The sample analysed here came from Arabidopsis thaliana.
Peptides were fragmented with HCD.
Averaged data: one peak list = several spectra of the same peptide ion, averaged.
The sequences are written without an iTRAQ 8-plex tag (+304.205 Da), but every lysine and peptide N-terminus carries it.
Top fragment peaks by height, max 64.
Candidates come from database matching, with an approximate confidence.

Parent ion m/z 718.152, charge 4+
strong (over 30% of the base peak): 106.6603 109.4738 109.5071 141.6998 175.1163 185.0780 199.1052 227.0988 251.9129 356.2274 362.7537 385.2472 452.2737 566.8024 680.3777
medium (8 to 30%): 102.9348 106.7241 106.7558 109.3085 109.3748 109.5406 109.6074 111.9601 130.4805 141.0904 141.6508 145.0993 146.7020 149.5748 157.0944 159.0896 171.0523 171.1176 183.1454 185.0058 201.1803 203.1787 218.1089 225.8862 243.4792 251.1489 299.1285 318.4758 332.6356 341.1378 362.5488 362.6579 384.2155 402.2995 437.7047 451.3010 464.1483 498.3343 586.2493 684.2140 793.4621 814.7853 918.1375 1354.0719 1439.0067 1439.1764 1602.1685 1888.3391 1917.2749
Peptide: FLDLLPENPSGGLVTWDGRLPLR (prob. 90%)
Chemical formula: C125[13C]7H209N34[15N]O36
Calculated monoisotopic mass: 2868.5805 Da
Bonds covered: 7 of 22
Protein: Presequence protease 1, chloroplastic/mitochondrial (PREP1, Q9LJL3)
Species: Arabidopsis thaliana
Matched peaks: 175.1163 is y1, 385.2472 is y3, 498.3343 is y4, 356.2274 is y6++, 452.2737 is b1, 680.3777 is b3, 793.4621 is b4, 299.1285 is internal NPS, 341.1378 is internal PEN, 159.0896 is immonium W